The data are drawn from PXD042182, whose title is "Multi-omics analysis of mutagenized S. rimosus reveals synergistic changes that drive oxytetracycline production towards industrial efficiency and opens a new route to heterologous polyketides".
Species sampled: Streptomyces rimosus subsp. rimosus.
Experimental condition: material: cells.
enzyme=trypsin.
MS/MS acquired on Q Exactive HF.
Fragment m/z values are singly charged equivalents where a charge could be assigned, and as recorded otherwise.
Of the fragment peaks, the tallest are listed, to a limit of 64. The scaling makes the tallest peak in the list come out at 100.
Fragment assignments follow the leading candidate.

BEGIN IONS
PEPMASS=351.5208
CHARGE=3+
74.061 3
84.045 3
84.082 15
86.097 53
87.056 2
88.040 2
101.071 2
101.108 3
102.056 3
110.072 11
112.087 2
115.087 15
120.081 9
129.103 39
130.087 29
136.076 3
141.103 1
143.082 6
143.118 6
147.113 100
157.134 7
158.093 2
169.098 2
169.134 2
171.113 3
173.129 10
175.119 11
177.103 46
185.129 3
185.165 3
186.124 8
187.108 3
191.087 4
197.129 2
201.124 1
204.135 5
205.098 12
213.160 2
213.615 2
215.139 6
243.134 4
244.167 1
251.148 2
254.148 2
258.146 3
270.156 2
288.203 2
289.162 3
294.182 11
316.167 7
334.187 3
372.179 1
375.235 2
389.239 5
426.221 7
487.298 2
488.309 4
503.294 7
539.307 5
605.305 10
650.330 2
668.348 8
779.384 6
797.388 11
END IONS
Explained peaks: 175.119 y(1) +R; 289.162 y(2) +N; 426.221 y(3) +H; 213.615 y(3)^2; 539.307 y(4) +L; 270.156 y(4)^2; 668.348 y(5) +E; 797.388 y(6) +E; 143.082 b(2) +AA; 158.093 y(1)-17; 779.384 y(6)-18; 115.087 a(2); 372.179 LEE internal; 84.045 imm(E-18); 86.097 imm(L/I); 87.056 imm(N); 102.056 imm(E); 110.072 imm(H); 112.087 imm(R-17)
Call: AALEELHNR, 99%
Elemental formula: C44H73N15O15
Calculated monoisotopic mass: 1051.5411 Da
Error: -0.5 ppm
Source protein: citrate synthase (unknown stereospecificity) (citA3, A0ABY3Z0Q5)
Protein's organism: Streptomyces rimosus